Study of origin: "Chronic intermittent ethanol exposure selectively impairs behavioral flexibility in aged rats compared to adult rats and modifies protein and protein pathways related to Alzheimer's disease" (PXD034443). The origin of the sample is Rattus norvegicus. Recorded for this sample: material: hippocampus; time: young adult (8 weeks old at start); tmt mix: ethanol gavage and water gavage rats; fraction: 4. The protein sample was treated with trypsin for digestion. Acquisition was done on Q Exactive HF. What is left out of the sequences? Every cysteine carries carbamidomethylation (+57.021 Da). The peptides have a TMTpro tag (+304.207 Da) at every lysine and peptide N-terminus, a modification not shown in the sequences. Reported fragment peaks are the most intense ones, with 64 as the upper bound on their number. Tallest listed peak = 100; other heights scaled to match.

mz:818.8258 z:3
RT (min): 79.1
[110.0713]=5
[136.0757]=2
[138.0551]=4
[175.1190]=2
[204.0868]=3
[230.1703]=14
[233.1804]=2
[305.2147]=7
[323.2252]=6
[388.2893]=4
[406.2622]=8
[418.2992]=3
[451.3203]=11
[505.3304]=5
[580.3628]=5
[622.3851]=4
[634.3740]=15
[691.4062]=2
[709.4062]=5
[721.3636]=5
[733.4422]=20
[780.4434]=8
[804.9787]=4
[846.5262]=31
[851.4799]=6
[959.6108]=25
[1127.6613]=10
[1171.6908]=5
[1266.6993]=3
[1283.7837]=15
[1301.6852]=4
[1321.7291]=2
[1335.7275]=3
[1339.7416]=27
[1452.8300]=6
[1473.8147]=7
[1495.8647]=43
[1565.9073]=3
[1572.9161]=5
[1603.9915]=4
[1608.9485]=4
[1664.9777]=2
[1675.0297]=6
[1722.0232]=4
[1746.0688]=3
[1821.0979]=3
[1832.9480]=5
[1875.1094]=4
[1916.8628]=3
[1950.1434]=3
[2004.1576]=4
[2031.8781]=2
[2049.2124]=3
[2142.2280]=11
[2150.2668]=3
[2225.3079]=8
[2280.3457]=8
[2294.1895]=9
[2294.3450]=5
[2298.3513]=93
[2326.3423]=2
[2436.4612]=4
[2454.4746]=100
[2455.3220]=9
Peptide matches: {"TVEVLLPDKAAEEK": 0.99}
Theoretical neutral mass: 2453.4563 Da
Precursor error: -0.3 ppm
Intensity explained: 55%
Bonds covered: 12 of 13
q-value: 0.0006
Protein match: SEC14-like protein 2 (Sec14l2, Q99MS0)
Position in protein: 380-393
Taxon: Rattus norvegicus
Precursor neutral mass: 2453.456 Da
Specificity: one end was not made by the enzyme
Fragment assignments: 305.2147 [whole tag], 406.2622 [b1], 451.3203 [y1], 505.3304 [b2], 580.3628 [y2], 634.3740 [b3], 709.4062 [y3], 733.4422 [b4], 780.4434 [y4], 804.9787 [y9(2+)], 846.5262 [b5], 851.4799 [y5], 959.6108 [b6], 1171.6908 [b8], 1283.7837 [y6], 1495.8647 [y8], 1603.9915 [b9], 1608.9485 [y9], 1675.0297 [b10], 1722.0232 [y10], 1746.0688 [b11], 1821.0979 [y11], 1875.1094 [b12], 1950.1434 [y12], 2004.1576 [b13], 2049.2124 [y13], 2454.4746 [p]